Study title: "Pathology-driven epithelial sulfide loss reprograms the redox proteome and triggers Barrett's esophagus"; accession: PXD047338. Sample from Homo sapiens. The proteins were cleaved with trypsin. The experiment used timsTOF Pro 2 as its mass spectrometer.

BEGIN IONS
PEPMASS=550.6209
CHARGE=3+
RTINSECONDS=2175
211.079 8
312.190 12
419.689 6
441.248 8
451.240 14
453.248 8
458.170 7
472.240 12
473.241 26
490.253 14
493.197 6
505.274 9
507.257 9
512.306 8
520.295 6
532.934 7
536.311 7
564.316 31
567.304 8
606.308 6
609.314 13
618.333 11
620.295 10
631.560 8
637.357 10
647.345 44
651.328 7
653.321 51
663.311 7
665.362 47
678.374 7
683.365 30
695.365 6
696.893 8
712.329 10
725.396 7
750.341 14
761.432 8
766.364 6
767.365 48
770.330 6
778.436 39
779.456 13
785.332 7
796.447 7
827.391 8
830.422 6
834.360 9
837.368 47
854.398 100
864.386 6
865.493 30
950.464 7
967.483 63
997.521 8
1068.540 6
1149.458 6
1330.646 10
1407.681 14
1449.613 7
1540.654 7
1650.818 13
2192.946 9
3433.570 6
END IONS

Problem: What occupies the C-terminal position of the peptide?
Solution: Lysine, K.

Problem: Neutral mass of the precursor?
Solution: 1648.841 Da, from (m/z − 1.00728) × 3.

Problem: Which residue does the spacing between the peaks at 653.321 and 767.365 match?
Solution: Delta = 114.044; match: asparagine (N) (residue mass 114.043).

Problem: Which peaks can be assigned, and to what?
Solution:
m/z 490.253: y4
m/z 653.321: y5 +Y
m/z 767.365: y6 +N
m/z 854.398: y7 +S
m/z 967.483: y8 +L
m/z 1068.540: y9 +T
m/z 683.365: b6
m/z 796.447: b7 +L
m/z 997.521: b9 +SN
m/z 695.365: b12++ +YQT
m/z 472.240: y4-H2O
m/z 473.241: y4-NH3
m/z 750.341: y6-NH3
m/z 837.368: y7-NH3
m/z 950.464: y8-NH3
m/z 564.316: b5-H2O
m/z 665.362: b6-H2O
m/z 778.436: b7-H2O
m/z 865.493: b8-H2O
m/z 312.190: internal PLT
m/z 512.306: internal PLTLS

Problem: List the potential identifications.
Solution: ENKPLTLSNYQTNK, 99%

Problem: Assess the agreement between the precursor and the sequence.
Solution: Theory gives m/z 550.6213; the error is then -0.7 ppm.

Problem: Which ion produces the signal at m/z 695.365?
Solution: The signal at m/z 695.365 corresponds to b12++, namely the first 12 residues (ENKPLTLSNYQT), charge 2+.

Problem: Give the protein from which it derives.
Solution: Cystatin-B (CSTB, P04080), residues 76 to 89.

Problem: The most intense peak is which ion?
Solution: m/z 854.398 is assigned as y7, that is, the last 7 residues (SNYQTNK), charge 1+.